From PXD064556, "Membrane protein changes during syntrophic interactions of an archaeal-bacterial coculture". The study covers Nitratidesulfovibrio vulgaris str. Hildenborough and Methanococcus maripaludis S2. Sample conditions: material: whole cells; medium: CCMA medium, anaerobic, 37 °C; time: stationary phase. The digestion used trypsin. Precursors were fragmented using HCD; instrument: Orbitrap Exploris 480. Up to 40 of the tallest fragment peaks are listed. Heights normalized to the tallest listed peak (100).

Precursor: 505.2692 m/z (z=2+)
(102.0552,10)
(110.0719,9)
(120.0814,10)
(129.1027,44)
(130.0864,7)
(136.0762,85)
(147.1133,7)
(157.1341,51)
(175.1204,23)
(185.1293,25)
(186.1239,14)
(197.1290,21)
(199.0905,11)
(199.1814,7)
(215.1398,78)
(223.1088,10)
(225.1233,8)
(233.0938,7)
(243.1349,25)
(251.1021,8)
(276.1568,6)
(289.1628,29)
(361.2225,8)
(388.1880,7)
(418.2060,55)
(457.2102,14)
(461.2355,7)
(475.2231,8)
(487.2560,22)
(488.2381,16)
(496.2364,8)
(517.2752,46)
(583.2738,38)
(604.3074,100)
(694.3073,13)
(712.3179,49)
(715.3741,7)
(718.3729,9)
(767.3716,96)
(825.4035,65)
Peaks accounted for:
| m/z | ion |
|---|---|
| 147.11 | y1 +K |
| 276.16 | y2 +E |
| 583.27 | y5 +SGY |
| 712.32 | y6 +E |
| 825.40 | y7 +I |
| 185.13 | b2 +AL |
| 129.10 | y1-H2O |
| 130.09 | y1-NH3 |
| 694.31 | y6-H2O |
| 461.24 | y8-NH3²⁺ |
| 157.13 | a2 |
| 102.06 | imm. E |
| 136.08 | imm. Y |
ID: ALIESGYEK, 0.99
PTMs: none | Molecular formula: C45H72N10O16 | Error: +11.0 ppm | Intensity explained: 38% | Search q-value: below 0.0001 | Protein's organism: Methanococcus maripaludis | Precursor neutral mass: 1008.524 Da | Order not shown by the fragments: A1-L2, S5-Y7